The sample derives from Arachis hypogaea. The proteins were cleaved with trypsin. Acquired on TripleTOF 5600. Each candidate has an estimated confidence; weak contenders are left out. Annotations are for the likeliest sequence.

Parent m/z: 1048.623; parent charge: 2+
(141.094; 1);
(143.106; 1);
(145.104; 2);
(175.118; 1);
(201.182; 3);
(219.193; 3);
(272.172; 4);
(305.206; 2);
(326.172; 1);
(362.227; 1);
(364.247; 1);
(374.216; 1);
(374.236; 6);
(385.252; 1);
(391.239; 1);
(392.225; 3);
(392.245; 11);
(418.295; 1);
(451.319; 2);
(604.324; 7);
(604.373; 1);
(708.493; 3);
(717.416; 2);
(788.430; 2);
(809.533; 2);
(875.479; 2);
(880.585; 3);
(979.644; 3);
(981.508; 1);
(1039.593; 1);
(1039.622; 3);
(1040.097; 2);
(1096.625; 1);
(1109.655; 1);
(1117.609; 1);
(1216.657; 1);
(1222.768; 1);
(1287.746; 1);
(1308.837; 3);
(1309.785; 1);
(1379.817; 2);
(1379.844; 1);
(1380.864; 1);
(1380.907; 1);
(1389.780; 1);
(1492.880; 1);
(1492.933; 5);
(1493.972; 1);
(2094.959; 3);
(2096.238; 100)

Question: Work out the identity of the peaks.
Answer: y1 = 175.118, y2 = 272.172, y3 = 385.252, y7 = 809.533, y9 = 979.644, y13 = 1379.817, y14 = 1492.933, b1 = 392.245, b3 = 604.324, b4 = 717.416, b5 = 788.430, b6 = 875.479, b8 = 1117.609, b9 = 1216.657, a1 = 364.247, precursor-H2O^2 = 1039.622, precursor-NH3^2 = 1040.097, precursor = 2096.238, int PDI = 326.172

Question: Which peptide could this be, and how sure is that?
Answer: (+304.21)-SPDIASLEVATPILIPR
Reliability: 99%
Competing matches: none

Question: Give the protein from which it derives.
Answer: FG-GAP repeat-containing protein (Ahy_B05g079284, A0A444Z9E2), residues 500 to 516 (shared; other genes: 1).

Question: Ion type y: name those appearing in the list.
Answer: y1, y2, y3, y7, y9, y13 and y14.

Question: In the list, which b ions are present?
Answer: b1, b3, b4, b5, b6, b8 and b9.

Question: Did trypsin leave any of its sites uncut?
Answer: No, none.